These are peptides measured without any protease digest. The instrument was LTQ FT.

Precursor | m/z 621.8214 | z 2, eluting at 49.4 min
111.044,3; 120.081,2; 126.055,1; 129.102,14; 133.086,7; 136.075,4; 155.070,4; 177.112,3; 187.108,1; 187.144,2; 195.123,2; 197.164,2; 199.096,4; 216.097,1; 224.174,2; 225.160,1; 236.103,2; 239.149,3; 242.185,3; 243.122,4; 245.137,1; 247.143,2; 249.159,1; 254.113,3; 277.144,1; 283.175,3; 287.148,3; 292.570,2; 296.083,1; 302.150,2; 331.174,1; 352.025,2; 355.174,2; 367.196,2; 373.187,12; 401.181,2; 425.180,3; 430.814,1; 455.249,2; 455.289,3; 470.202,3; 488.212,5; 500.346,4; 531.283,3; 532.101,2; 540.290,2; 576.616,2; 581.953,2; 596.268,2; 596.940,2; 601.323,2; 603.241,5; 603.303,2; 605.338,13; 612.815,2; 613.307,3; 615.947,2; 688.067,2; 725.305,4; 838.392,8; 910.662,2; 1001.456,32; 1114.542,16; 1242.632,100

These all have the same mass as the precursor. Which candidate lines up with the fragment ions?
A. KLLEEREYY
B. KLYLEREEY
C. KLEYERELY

KLYLEREEY, labeled B.

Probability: 99%
Assignments:
- y(4), 596.268
- y(5) +E, 725.305
- y(6) +L, 838.392
- y(7) +Y, 1001.456
- y(8) +L, 1114.542
- b(2) +KL, 242.185
- b(8)++, 531.283
- b(2)-H2O, 224.174
- b(2)-NH3, 225.160
- parent-H2O++, 612.815
- parent-NH3++, 613.307
- parent, 1242.632
- imm Y, 136.075